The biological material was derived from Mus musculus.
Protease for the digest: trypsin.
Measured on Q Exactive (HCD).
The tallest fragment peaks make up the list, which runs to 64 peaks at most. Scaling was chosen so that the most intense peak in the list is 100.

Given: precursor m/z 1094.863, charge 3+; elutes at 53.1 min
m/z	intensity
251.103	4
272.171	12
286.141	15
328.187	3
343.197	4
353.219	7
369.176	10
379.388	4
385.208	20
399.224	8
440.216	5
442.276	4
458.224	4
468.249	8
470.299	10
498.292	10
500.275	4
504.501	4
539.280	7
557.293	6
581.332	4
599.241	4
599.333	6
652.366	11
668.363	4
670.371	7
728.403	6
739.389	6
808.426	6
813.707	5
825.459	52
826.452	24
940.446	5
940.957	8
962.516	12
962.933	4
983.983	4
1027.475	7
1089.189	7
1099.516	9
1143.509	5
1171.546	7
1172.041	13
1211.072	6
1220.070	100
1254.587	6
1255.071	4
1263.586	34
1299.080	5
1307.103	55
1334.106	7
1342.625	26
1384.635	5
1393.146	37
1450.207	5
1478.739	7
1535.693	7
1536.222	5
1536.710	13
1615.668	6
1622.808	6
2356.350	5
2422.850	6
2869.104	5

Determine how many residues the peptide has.
38 residues in total.

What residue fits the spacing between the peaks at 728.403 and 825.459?
The spacing comes out at 97.056. That corresponds to proline (P), residue mass 97.053.

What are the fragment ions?
mz,ion
272.171,y2
442.276,y4
728.403,y8
825.459,y9
962.516,y10
739.389,y17^2
940.446,y22^2
983.983,y23^2
1027.475,y24^2
1099.516,y26^2
1171.546,y28^2
1220.070,y29^2
1263.586,y30^2
1307.103,y31^2
1342.625,y32^2
1393.146,y33^2
1535.693,y36^2
328.187,b3
385.208,b4
498.292,b5
599.333,b6
670.371,b7
808.426,y9-NH3
1211.072,y29-H2O^2
1254.587,y30-H2O^2
1255.071,y30-NH3^2
1334.106,y32-NH3^2
1384.635,y33-NH3^2
581.332,b6-H2O
652.366,b7-H2O
470.299,a5
1089.189,prec-NH3^3
286.141,LDG internal
343.197,GLTA internal
399.224,LDGL internal
1172.041,y28^2 isotope

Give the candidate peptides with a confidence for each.
VLDGLTASSPGSGSSSGSNSGGAGSGSVHPGGTAGLPR, 0.99

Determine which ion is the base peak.
The ion observed at m/z 1220.070 is y29^2. It represents the last 29 residues (PGSGSSSGSNSGGAGSGSVHPGGTAGLPR), charge 2+.

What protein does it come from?
Syntaxin-binding protein 5-like (Stxbp5l, Q5DQR4), residues 9 to 46.